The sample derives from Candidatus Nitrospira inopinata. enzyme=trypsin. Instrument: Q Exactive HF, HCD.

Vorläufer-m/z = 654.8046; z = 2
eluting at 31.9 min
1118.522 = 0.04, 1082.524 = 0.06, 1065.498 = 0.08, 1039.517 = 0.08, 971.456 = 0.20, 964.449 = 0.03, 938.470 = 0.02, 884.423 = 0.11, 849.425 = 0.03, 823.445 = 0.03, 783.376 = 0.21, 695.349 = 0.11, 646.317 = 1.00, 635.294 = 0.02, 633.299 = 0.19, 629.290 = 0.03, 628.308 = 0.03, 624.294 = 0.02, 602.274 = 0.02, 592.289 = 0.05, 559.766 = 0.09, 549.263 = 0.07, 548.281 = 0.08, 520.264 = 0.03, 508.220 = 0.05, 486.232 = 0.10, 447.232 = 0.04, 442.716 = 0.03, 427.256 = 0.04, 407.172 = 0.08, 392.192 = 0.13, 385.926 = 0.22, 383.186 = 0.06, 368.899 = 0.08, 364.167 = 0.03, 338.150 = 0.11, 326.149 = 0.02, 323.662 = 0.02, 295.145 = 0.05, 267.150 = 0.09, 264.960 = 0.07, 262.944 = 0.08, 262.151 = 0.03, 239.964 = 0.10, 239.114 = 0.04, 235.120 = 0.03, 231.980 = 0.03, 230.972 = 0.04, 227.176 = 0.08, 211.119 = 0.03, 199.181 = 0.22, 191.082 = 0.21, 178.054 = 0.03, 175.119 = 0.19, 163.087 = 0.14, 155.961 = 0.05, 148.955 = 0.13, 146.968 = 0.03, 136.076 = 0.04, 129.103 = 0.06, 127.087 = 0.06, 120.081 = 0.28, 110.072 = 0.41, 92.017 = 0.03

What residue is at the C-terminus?
Arginine, symbol R.

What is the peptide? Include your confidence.
(carb)-FFSTHPSTGER
Est. probability: 90%

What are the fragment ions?
175.119 = y1; 549.263 = y5; 646.317 = y6; 323.662 = y6^2; 783.376 = y7; 392.192 = y7^2; 884.423 = y8; 442.716 = y8^2; 971.456 = y9; 486.232 = y9^2; 1118.522 = y10; 559.766 = y10^2; 191.082 = b1; 338.150 = b2; 628.308 = y6-18; 629.290 = y6-17; 383.186 = y7-18^2; 407.172 = b3-18; 508.220 = b4-18; 163.087 = a1; 211.119 = internal TH-28; 235.120 = internal HP; 239.114 = internal TH; 326.149 = internal STH; 110.072 = imm H; 120.081 = imm F

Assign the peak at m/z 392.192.
The ion y7^2 gives the peak at m/z 392.192; it corresponds to the last 7 residues (HPSTGER), charge 2+.